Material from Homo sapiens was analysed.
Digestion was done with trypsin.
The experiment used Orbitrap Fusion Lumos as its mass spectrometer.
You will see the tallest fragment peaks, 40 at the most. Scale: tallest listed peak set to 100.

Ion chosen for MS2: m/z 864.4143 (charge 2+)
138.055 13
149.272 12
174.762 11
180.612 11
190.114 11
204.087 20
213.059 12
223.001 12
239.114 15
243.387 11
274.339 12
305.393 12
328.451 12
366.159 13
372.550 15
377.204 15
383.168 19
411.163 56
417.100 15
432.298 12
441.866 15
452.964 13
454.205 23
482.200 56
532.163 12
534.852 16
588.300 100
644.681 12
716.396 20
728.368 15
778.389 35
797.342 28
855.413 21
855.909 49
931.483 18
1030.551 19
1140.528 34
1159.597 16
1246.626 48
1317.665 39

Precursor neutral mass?
Applying (m/z − 1.00728) × 2 yields 1726.814 Da.

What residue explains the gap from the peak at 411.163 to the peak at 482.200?
The gap is 71.037, which matches alanine (A), residue mass 71.037.

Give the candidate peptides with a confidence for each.
GDTHASEVSQKPNTEK
Estimated confidence: near certain, 99%

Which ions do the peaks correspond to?
239.114: internal-TH; 377.204: y3; 383.168: a4; 411.163: b4; 454.205: a5; 482.200: b5; 588.300: y5; 716.396: y6; 778.389: y14 2+; 797.342: b8; 855.413: p-H2O 2+; 931.483: y8; 1030.551: y9; 1140.528: b11; 1159.597: y10; 1246.626: y11; 1317.665: y12

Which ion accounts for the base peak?
mz=588.300; ion=y5; description=the last 5 residues (PNTEK), charge 1+